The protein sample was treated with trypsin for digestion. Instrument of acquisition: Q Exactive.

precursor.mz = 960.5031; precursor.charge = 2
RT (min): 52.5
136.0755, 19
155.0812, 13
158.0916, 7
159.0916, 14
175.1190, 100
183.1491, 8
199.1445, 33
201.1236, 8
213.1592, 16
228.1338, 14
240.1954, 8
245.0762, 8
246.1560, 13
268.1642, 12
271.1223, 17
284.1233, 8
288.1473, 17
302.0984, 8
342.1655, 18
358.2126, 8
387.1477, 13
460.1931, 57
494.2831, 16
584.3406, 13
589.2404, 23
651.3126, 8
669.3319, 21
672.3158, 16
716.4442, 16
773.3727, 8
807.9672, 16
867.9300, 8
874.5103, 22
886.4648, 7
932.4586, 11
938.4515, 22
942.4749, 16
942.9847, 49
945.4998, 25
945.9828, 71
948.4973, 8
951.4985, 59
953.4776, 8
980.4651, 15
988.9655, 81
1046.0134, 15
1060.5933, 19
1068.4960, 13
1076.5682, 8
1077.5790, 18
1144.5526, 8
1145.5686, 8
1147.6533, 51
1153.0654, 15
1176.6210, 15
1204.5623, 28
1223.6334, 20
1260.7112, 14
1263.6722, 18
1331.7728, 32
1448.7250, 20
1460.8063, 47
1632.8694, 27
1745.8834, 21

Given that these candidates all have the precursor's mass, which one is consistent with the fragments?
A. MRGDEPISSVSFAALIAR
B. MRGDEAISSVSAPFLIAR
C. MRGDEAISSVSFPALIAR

Option B, MRGDEAISSVSAPFLIAR.

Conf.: secure, 99%
Peak assignments:
y1-NH3 158.0916
y1 175.1190
internal IS 201.1236
internal DE 245.0762
y2 246.1560
b2-NH3 271.1223
b2 288.1473
internal GDE 302.0984
internal PFL 358.2126
b4 460.1931
b5 589.2404
b13++ 651.3126
y6 716.4442
b7 773.3727
y8 874.5103
y17-NH3++ 886.4648
p-H2O++ 951.4985
y11 1147.6533
b12 1204.5623
y12 1260.7112
y13 1331.7728
y14 1460.8063
y16 1632.8694
b17 1745.8834